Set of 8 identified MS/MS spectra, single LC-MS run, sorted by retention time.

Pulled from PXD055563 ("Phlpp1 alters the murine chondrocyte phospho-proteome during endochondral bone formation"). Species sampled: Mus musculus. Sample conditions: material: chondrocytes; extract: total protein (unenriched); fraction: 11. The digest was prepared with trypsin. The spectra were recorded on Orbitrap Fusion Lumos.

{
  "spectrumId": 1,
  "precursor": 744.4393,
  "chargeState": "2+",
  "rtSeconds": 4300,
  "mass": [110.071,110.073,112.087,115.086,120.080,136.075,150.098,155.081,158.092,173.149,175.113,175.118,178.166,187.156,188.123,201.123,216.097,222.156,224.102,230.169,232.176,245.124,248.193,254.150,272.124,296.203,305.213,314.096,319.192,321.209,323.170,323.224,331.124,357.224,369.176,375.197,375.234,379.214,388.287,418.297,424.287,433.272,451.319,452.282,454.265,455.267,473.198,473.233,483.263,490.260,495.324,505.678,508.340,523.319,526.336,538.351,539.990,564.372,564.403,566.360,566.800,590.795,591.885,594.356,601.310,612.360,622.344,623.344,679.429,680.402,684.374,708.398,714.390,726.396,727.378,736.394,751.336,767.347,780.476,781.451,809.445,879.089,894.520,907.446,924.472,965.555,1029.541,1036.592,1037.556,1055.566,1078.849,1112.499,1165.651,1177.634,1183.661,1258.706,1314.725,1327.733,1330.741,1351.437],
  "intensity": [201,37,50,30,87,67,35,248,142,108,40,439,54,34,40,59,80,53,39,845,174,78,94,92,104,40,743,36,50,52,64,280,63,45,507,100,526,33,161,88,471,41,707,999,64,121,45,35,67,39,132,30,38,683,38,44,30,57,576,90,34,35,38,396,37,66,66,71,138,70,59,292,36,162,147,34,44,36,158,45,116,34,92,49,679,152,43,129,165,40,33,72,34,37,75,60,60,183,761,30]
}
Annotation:
- imm F, 120.080
- int NT, 216.097
- whole tag, 305.213
- int NTD, 331.124
- a1, 424.287
- y1, 451.319
- b1, 452.282
- a2, 495.324
- b2, 523.319
- y2, 564.403
- a3, 566.360
- b3, 594.356
- y3, 679.429
- a4, 680.402
- b4, 708.398
- y4, 780.476
- a5, 781.451
- b5, 809.445
- y5, 894.520
- b6-NH3, 907.446
- b6, 924.472
- y6, 965.555
- y7, 1036.592
- b7, 1037.556
Suggested sequence: (+304.21)-FAANTDLK(+304.21) (prob. 99%)
Formula: C55[13C]14H112N12[15N]4O19 | Error: -0.0 ppm | Cleavages seen: 7 of 7 | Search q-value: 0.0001

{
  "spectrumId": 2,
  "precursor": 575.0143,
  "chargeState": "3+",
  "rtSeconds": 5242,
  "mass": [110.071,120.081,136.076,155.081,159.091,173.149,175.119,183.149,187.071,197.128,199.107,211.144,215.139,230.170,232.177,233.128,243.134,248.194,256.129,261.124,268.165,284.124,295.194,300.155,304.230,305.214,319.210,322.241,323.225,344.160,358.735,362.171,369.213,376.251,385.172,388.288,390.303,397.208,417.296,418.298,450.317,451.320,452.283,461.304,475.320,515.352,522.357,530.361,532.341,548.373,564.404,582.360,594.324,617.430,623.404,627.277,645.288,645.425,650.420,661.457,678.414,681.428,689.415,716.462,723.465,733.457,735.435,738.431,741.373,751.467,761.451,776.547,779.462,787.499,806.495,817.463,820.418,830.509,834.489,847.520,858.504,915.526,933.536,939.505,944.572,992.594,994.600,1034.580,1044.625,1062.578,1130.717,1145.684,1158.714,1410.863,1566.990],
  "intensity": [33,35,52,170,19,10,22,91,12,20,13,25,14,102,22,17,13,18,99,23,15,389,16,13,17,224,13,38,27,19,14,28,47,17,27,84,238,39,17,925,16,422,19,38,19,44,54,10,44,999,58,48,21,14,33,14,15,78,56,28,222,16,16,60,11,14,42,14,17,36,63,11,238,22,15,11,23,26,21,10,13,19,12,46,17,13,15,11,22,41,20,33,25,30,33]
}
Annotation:
- imm Y, 136.076
- int PG, 155.081
- int IP-CO, 183.149
- int GE, 187.071
- int TP, 199.107
- int IP, 211.144
- int EI-CO, 215.139
- int PY-CO, 233.128
- int EI, 243.134
- int TPG, 256.129
- int PY, 261.124
- int PGE, 284.124
- int GEI, 300.155
- whole tag, 305.214
- int PYT-H2O, 344.160
- int PYT, 362.171
- int TPGE, 385.172
- a1, 390.303
- int PGEI, 397.208
- b1, 418.298
- y1, 451.320
- b2, 515.352
- y2-H2O, 530.361
- y2, 548.373
- int PYTPGE, 645.288
- a3, 650.420
- y3, 661.457
- b3, 678.414
- a4, 751.467
- b4-H2O, 761.451
- b4, 779.462
- y5, 847.520
- b5-H2O, 858.504
- b6-H2O, 915.526
- b6, 933.536
- y6, 944.572
- a7, 1034.580
- b7, 1062.578
Suggested sequence: (+304.21)-IPYTPGEIPK(+304.21) (prob. 99%)
Formula: C69[13C]14H133N13[15N]4O21 | Error: -0.1 ppm | Cleavages seen: 9 of 9 | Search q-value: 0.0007

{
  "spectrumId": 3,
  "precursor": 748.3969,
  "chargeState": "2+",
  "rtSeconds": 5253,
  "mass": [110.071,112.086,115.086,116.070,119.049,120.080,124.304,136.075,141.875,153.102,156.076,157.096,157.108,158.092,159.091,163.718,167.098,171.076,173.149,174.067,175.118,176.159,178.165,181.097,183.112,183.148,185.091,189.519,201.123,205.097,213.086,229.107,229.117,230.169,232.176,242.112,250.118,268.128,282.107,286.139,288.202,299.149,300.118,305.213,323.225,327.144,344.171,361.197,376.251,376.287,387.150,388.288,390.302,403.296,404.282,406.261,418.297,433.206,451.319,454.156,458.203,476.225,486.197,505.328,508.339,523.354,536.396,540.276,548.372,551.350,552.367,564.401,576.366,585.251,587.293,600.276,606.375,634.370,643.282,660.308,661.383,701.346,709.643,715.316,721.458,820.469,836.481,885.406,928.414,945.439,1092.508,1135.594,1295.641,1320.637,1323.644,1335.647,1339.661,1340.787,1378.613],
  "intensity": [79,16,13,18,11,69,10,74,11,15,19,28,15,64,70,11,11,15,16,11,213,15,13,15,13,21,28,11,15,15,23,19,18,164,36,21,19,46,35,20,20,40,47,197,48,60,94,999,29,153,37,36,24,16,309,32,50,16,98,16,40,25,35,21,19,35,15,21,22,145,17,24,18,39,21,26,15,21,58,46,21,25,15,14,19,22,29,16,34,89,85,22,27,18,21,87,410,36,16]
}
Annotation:
- imm R-NH3, 112.086
- imm F, 120.080
- int SP-CO, 157.096
- y1-H2O, 157.108
- y1-NH3, 158.092
- imm W, 159.091
- y1, 175.118
- int SP, 185.091
- int PTS-H2O, 268.128
- int PSD-H2O, 282.107
- int PTS, 286.139
- int PSD, 300.118
- whole tag, 305.213
- y2-NH3, 344.171
- y2, 361.197
- a1, 376.287
- int SPSD, 387.150
- b1, 404.282
- int FPTS, 433.206
- y3, 476.225
- int PSDW, 486.197
- a2, 523.354
- b2, 551.350
- int PTSPSD, 585.251
- y5-NH3, 643.282
- y5, 660.308
- b5, 836.481
- y8-NH3, 928.414
- y8, 945.439
- y9, 1092.508
- b8, 1135.594
Suggested sequence: (+304.21)-VFPTSPSDWR (prob. 99%)
Formula: C63[13C]7H103N15[15N]2O19 | Error: +0.1 ppm | Cleavages seen: 6 of 9 | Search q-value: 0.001

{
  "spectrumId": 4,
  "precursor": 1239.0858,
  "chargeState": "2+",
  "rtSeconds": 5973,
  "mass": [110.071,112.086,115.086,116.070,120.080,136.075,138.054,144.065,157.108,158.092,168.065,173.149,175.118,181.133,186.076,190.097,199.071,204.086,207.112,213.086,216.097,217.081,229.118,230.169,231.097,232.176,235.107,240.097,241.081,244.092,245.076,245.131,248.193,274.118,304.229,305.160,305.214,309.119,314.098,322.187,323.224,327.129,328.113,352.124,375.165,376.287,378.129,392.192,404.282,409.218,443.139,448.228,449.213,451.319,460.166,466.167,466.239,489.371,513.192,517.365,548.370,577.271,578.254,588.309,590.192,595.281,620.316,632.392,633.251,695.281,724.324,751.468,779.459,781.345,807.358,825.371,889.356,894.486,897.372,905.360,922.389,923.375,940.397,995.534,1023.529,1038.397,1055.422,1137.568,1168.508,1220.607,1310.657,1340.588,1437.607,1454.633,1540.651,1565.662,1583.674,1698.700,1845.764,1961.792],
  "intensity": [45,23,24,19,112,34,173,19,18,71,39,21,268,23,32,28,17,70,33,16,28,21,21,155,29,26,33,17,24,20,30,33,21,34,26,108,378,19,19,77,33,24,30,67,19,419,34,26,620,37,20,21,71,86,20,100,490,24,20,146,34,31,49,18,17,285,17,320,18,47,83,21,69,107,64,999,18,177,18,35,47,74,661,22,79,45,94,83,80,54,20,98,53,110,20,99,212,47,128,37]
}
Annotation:
- imm R-NH3, 112.086
- imm F, 120.080
- y1-H2O, 157.108
- y1-NH3, 158.092
- y1, 175.118
- int DT-H2O, 199.071
- int SF-CO, 207.112
- int TE-H2O, 213.086
- int NT, 216.097
- int DT, 217.081
- int ID, 229.118
- int TE, 231.097
- int SF, 235.107
- int EN, 244.092
- int DE, 245.076
- y2-NH3, 305.160
- whole tag, 305.214
- y2, 322.187
- a1, 376.287
- int DFD, 378.129
- y3-NH3, 392.192
- b1, 404.282
- y3, 409.218
- y4-H2O, 448.228
- y4-NH3, 449.213
- int DENT, 460.166
- y4, 466.239
- a2, 489.371
- b2, 517.365
- y5-H2O, 577.271
- y5-NH3, 578.254
- y5, 595.281
- b3, 632.392
- y6, 724.324
- a4, 751.468
- b4, 779.459
- y7-H2O, 807.358
- y7, 825.371
- b5, 894.486
- y8-H2O, 922.389
- y8, 940.397
- a6, 995.534
- b6, 1023.529
- y9-NH3, 1038.397
- y9, 1055.422
- b7, 1137.568
- y10, 1168.508
- b8-H2O, 1220.607
- y12, 1340.588
- y13-NH3, 1437.607
- y13, 1454.633
- y14-H2O, 1565.662
- y14, 1583.674
- y15, 1698.700
- y16, 1845.764
Suggested sequence: (+304.21)-VIDFDENTALDDTEEGSFR (prob. 99%)
Formula: C100[13C]7H162N24[15N]2O41 | Error: +0.2 ppm | Cleavages seen: 17 of 18 | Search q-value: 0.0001

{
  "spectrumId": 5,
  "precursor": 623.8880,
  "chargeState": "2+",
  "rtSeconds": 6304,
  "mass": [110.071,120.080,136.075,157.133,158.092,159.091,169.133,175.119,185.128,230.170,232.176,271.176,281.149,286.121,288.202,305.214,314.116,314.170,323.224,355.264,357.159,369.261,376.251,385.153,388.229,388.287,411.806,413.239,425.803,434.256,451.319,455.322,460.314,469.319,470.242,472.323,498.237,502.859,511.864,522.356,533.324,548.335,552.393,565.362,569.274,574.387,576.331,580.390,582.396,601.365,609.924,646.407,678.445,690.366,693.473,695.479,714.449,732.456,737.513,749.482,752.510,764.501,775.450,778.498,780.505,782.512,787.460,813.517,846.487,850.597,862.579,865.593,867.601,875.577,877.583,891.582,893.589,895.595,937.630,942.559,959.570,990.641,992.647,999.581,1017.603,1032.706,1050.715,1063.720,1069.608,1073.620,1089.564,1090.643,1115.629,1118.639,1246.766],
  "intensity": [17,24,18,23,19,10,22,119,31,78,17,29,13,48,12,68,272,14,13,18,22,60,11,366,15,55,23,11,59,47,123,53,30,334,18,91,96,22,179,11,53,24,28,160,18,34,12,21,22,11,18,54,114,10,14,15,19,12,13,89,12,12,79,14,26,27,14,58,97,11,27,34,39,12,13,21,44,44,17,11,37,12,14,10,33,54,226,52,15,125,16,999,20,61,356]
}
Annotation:
- y1-NH3, 158.092
- y1, 175.119
- y2-NH3, 271.176
- y2, 288.202
- whole tag, 305.214
- b1, 434.256
- y4, 472.323
- b2, 533.324
- y5, 601.365
- b3, 646.407
- y6, 714.449
- b4, 775.450
- y7, 813.517
- b5, 846.487
- b6, 959.570
- precursor, 1246.766
Suggested sequence: (+304.21)-EVIEALLR (prob. 90%)
Formula: C50[13C]7H100N12[15N]2O16 | Error: -0.2 ppm | Cleavages seen: 7 of 7 | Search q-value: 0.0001

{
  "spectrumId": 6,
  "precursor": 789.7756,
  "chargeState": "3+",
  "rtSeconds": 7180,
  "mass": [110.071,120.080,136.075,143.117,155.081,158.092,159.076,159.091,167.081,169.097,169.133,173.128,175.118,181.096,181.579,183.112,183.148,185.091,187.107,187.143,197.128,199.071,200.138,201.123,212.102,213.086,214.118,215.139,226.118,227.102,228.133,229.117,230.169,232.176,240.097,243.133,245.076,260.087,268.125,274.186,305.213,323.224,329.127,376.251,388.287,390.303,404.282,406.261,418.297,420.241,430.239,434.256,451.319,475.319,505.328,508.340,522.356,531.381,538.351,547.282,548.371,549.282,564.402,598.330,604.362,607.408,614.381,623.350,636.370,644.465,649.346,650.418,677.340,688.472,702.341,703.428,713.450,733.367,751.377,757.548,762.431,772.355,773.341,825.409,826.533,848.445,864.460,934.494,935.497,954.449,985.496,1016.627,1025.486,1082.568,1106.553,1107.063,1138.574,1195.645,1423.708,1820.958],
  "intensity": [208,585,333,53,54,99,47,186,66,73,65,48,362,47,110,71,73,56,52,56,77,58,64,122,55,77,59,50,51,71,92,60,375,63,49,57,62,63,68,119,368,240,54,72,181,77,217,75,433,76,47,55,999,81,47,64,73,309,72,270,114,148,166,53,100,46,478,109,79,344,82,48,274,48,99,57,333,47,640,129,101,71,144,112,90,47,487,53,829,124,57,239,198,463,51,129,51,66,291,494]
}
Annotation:
- imm F, 120.080
- imm Y, 136.075
- int LGG, 228.133
- whole tag, 305.213
- b1, 406.261
- y1, 451.319
- y2, 614.381
- y3, 713.450
- b4-H2O, 733.367
- b4, 751.377
- y4, 826.533
- b5, 864.460
- b6, 935.497
- b7, 1082.568
- b8, 1195.645
Suggested sequence: (+304.21)-TESEIAFLGGMTIVYK(+304.21) (prob. 99%)
Formula: C96[13C]14H177N19[15N]4O31S | Error: -0.1 ppm | Cleavages seen: 10 of 15 | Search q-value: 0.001

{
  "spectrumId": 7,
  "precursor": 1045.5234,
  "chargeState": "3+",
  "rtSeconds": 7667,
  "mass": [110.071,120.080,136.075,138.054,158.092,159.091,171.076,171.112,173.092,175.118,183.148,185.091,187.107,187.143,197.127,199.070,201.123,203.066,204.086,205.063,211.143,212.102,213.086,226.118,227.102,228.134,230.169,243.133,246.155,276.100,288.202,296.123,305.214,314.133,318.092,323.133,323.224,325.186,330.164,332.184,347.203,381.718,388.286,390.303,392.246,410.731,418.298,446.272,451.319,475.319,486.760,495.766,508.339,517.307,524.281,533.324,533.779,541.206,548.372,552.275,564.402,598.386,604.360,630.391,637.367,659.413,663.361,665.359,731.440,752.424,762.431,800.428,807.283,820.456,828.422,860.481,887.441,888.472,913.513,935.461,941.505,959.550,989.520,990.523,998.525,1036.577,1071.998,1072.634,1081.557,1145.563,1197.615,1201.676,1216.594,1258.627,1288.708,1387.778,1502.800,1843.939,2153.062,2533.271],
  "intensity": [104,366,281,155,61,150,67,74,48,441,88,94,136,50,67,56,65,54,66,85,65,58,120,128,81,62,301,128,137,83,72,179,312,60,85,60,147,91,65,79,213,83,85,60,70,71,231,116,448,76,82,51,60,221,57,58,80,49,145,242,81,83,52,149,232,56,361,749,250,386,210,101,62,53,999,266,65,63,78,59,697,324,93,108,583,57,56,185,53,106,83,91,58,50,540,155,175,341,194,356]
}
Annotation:
- imm Y, 136.075
- y1-NH3, 158.092
- int IG, 171.112
- int TA, 173.092
- y1, 175.118
- int VS, 187.107
- int VT, 201.123
- int SD, 203.066
- int GM(+15.99), 205.063
- int EL, 243.133
- y2, 246.155
- int GM(+15.99)A, 276.100
- whole tag, 305.214
- int SDD, 318.092
- int SEL, 330.164
- y3, 347.203
- b1, 392.246
- y4, 446.272
- y5, 517.307
- a2, 524.281
- b2, 552.275
- y6, 630.391
- a3, 637.367
- b3, 665.359
- y7, 731.440
- a4, 800.428
- b4, 828.422
- y8, 860.481
- a5, 913.513
- b5, 941.505
- y9, 959.550
- b6, 998.525
- y10, 1072.634
- b7-CH4SO, 1081.557
- b7, 1145.563
- y11, 1201.676
- b8, 1216.594
- y12, 1288.708
- y13, 1387.778
- y14, 1502.800
Suggested sequence: (+304.21)-SC(+57.02)IYIGM(+15.99)ASDDVDVSELVETIAVTAR (prob. 99%)
Formula: C127[13C]7H221N31[15N]2O48S2 | Error: -0.0 ppm | Cleavages seen: 22 of 25 | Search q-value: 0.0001

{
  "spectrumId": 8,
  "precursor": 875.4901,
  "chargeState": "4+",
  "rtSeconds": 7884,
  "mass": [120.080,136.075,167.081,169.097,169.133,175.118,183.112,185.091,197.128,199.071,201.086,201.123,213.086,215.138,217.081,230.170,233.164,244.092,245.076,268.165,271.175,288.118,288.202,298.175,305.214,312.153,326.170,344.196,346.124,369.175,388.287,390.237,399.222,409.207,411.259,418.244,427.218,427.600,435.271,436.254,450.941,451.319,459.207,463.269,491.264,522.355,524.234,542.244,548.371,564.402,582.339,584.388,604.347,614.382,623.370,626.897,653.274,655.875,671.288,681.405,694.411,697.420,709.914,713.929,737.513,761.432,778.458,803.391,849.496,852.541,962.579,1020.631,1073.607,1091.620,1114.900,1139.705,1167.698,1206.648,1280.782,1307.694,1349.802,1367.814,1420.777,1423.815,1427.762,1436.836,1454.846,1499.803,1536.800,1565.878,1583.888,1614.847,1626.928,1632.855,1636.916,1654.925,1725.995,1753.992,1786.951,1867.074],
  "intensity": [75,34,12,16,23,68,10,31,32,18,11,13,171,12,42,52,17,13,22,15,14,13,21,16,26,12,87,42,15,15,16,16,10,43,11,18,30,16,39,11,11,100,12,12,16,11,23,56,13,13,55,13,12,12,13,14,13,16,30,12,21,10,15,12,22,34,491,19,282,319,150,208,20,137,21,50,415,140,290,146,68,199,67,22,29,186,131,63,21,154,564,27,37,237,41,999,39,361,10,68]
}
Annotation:
- imm F, 120.080
- int PA, 169.097
- int PV-CO, 169.133
- y1, 175.118
- int LS-H2O, 183.112
- int DP-CO, 185.091
- int PV, 197.128
- int SE-H2O, 199.071
- int EA, 201.086
- int LS, 201.123
- int DP, 213.086
- int LT, 215.138
- int SE, 217.081
- int DE, 245.076
- int APV, 268.165
- y2-NH3, 271.175
- int SEA, 288.118
- y2, 288.202
- whole tag, 305.214
- int LPD, 326.170
- int PVF, 344.196
- int TDE, 346.124
- y3-NH3, 418.244
- int PDLT, 427.218
- y3, 435.271
- int LTDE, 459.207
- int PVFF, 491.264
- int PDLTD, 542.244
- y4, 582.339
- int PVFFL, 604.347
- int PDLTDE, 671.288
- y5, 681.405
- b1, 737.513
- y6-NH3, 761.432
- y6, 778.458
- y7, 849.496
- b2, 852.541
- y8, 962.579
- b4, 1020.631
- y9-H2O, 1073.607
- y9, 1091.620
- a5, 1139.705
- b5, 1167.698
- y10, 1206.648
- b6, 1280.782
- y11, 1307.694
- b7-H2O, 1349.802
- b7, 1367.814
- y12, 1420.777
- b8-H2O, 1436.836
- b8, 1454.846
- b9-H2O, 1565.878
- b9, 1583.888
- y14-H2O, 1614.847
- a10, 1626.928
- y14, 1632.855
- b10-H2O, 1636.916
- b10, 1654.925
- a11, 1725.995
- b11, 1753.992
- b12, 1867.074
Suggested sequence: (+304.21)-K(+304.21)DPAFLSSEAVLPDLTDELAPVFFLR (prob. 99%)
Formula: C151[13C]14H258N32[15N]4O46 | Error: +0.2 ppm | Cleavages seen: 23 of 25 | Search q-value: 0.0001